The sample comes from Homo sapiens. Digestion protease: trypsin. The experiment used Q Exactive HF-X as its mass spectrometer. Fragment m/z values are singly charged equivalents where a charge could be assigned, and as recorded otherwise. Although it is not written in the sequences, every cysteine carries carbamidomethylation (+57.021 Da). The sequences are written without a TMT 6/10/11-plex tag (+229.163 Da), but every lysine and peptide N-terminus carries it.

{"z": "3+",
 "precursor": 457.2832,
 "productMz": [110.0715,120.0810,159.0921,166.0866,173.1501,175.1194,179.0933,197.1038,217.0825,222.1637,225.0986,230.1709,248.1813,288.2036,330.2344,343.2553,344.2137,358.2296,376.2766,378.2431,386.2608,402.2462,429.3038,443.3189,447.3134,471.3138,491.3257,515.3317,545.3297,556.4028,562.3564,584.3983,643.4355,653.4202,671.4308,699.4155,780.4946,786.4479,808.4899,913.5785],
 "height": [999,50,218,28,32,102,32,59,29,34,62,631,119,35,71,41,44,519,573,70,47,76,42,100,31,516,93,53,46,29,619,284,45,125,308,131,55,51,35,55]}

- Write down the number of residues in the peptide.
  7 residues.

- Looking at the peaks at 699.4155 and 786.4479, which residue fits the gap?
  The gap is 87.0324, which matches serine (S), residue mass 87.0320.

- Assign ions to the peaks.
  110.07,immonium H
230.17,intact tag
562.36,y2
376.28,y1
358.23,b1
471.31,b2
671.43,b4
584.40,b3
159.09,immonium W
699.42,y3
653.42,b4-18
443.32,a2
330.23,a1
225.10,internal SH
197.10,internal SH-28
780.49,a5
786.45,y4
545.33,y2-17
643.44,a4
808.49,b5
556.40,a3

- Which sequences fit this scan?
  QIISHWK - good; else QLISHWK - speculative
The sequence fits with Ile and with Leu.

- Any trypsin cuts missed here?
  No missed cleavages.

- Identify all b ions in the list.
  b1, b2, b3, b4 and b5.

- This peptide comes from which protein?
  Histone acetyltransferase p300 (EP300, Q09472), residues 398 to 404 (not unique: other genes encoding it, 2).